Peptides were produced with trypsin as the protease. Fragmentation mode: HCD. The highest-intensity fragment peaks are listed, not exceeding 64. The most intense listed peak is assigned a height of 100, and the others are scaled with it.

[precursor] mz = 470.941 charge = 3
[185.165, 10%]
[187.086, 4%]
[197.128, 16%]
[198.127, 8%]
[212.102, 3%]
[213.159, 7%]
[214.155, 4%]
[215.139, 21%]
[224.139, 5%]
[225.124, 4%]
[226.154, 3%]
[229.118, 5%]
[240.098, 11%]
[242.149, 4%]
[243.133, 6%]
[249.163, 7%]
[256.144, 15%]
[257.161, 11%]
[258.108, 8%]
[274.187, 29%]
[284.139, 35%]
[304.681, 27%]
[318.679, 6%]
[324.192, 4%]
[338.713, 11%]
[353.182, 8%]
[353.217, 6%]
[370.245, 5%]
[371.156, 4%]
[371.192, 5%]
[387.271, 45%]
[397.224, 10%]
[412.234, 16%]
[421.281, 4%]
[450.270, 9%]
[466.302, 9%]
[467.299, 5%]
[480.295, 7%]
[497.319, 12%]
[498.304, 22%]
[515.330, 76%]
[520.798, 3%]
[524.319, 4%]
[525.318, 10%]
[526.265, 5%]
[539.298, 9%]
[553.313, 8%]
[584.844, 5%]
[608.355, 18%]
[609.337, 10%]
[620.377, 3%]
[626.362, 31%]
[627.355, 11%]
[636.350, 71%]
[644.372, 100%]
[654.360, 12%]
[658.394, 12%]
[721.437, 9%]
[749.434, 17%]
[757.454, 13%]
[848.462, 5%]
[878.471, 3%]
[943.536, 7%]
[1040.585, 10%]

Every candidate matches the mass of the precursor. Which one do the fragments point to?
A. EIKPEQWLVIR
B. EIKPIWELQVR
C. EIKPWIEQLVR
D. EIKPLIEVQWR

C: EIKPWIEQLVR. Matching the b and y ions to the spectrum gives 6 for A, 8 for B, 11 for C and 5 for D.

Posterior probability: 0.99
Fragment annotation: y(2) (274.187), y(3) (387.271), y(4) (515.330), y(5) (644.372), y(6) (757.454), y(7) (943.536), y(8) (1040.585), y(8)++ (520.798), y(9)++ (584.844), b(2) (243.133), b(5) (654.360), y(2)-NH3 (257.161), y(3)-NH3 (370.245), y(4)-H2O (497.319), y(4)-NH3 (498.304), y(5)-H2O (626.362), b(2)-H2O (225.124), b(3)-H2O (353.217), b(4)-H2O (450.270), b(5)-H2O (636.350), b(5)-H2O++ (318.679), b(6)-H2O (749.434), b(7)-H2O (878.471), a(2) (215.139), internal LV-CO (185.165), internal LV (213.159), internal QL-CO (214.155), internal KP (226.154), internal EQ-H2O (240.098), internal QL (242.149), internal PW-CO (256.144), internal EQ (258.108), internal PW (284.139), internal IEQ-H2O (353.182), internal IEQ (371.192), internal PWI (397.224), internal KPW (412.234), internal IKPW (525.318), internal PWIE (526.265)